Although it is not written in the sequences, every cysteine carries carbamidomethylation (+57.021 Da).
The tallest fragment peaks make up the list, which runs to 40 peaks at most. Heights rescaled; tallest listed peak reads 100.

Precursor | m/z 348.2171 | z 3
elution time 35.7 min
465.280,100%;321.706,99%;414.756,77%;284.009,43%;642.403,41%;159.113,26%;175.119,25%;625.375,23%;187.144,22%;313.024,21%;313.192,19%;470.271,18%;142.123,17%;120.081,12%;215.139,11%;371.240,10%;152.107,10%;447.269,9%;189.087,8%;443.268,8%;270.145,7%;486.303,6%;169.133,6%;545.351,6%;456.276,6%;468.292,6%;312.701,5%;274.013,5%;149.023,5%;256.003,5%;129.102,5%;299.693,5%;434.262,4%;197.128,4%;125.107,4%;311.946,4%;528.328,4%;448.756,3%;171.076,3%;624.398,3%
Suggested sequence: LTSVPTLRR (confidence 0.99)
Formula: C45H83N15O13; Mass error: -0.0 ppm; Intensity explained: 68%; Backbone bonds with an ion: 6 of 8; Precursor neutral mass: 1041.629 Da
Labelled peaks: y1 175.119 | y4 545.351 | y5 642.403 | y5++ 321.706 | y6++ 371.240 | y7++ 414.756 | y8++ 465.280 | b2 215.139 | y4-NH3 528.328 | y5-H2O 624.398 | y5-NH3 625.375 | y5-H2O++ 312.701 | y5-NH3++ 313.192 | y8-H2O++ 456.276 | b2-H2O 197.128 | a2 187.144 | int. TS-H2O 171.076 | int. TS 189.087 | int. PTLR 468.292

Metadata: Taxon: Homo sapiens. Peptides were produced with trypsin as the protease. Spectra were acquired by HCD fragmentation.